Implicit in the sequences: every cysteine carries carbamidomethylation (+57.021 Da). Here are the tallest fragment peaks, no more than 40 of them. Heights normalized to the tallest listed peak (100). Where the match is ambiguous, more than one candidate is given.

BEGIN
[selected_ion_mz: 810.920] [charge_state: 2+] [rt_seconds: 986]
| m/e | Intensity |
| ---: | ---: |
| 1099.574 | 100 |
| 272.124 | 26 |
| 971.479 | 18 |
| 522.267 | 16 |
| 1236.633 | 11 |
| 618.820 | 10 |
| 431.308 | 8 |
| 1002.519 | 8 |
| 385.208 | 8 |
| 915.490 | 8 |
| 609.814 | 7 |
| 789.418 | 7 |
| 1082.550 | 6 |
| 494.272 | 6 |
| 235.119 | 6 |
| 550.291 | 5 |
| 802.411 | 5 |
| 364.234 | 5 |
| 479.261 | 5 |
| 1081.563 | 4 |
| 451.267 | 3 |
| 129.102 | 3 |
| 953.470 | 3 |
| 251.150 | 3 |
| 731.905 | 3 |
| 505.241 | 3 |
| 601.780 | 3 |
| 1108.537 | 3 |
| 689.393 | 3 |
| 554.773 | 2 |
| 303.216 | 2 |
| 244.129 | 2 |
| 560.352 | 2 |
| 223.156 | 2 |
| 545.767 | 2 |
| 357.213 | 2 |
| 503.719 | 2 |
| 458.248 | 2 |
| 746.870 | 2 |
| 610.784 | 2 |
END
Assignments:
mz,ion
303.216,y2
431.308,y3
560.352,y4
689.393,y5
915.490,y7
458.248,y7 2+
1002.519,y8
1099.574,y9
550.291,y9 2+
1236.633,y10
618.820,y10 2+
731.905,y12 2+
272.124,b2
385.208,b3
522.267,b4
129.102,y1-H2O
1081.563,y9-H2O
1082.550,y9-NH3
609.814,y10-H2O 2+
244.129,a2
357.213,a3
494.272,a4
802.411,precursor-NH3 2+
223.156,int(LH-CO)
235.119,int(HP)
251.150,int(LH)
364.234,int(LLH)
Shortlist:
- [+43.0058]-DLLHPSPEEEKRK [0.99]
Elemental formula: C69H113N21O24
Monoisotopic mass: 1619.8267 Da
Matched intensity: 83%
Order taken from the database: P7-E8, R12-K13

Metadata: Source organism: Homo sapiens. Conditions of this sample: clinical group: histologically normal; time: adult; material: natural killer cells; extract: basic reversed-phase peptide fractionation; method: basic reversed-phase fractionation, LTQ Orbitrap Elite; fraction: 16. Proteolysis was carried out with trypsin. Fragmentation | HCD.